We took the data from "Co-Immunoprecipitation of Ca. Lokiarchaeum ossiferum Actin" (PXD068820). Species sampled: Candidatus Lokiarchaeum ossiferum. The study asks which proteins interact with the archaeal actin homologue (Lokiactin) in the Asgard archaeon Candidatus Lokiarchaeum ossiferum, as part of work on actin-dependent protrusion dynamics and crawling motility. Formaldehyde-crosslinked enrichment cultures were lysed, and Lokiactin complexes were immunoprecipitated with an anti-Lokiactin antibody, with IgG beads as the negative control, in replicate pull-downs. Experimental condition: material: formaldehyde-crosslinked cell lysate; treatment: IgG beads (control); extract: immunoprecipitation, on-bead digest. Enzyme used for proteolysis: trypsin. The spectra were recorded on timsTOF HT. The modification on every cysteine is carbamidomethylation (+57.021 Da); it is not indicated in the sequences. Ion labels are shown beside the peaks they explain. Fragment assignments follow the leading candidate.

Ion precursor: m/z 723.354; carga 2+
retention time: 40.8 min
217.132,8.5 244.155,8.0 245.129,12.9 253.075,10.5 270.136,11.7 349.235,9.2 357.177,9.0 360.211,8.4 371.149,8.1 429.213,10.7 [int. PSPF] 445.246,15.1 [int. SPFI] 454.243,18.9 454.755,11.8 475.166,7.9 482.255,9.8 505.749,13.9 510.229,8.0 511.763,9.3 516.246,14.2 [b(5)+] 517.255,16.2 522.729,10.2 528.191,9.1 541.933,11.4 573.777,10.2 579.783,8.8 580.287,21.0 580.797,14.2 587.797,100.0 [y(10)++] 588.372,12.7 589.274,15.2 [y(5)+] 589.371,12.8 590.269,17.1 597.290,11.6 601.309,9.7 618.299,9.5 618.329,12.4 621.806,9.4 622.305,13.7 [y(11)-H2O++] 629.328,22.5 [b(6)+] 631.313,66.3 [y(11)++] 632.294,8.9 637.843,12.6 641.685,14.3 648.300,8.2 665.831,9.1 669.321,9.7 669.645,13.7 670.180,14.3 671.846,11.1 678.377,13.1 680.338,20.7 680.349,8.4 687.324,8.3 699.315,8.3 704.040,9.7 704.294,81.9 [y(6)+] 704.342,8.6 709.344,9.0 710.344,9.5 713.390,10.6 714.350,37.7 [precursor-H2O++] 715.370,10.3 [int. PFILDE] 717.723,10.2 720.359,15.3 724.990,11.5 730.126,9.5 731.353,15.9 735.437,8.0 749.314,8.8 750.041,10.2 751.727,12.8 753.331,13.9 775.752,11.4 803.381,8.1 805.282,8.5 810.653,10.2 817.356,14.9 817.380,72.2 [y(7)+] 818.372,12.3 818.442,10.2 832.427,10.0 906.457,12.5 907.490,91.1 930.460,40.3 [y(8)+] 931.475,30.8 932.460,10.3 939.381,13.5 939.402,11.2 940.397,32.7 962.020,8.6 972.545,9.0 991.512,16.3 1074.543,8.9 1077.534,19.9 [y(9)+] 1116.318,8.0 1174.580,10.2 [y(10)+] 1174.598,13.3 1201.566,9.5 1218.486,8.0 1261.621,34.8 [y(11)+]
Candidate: SPSPFILDENGNR (confident)
Modified residues: none | Formula: C62H96N18O22 | Backbone bonds with an ion: 7 of 12 | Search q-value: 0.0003 | Species: Candidatus Lokiarchaeum | Residues whose order the peaks leave open: S1-P2, E9-R13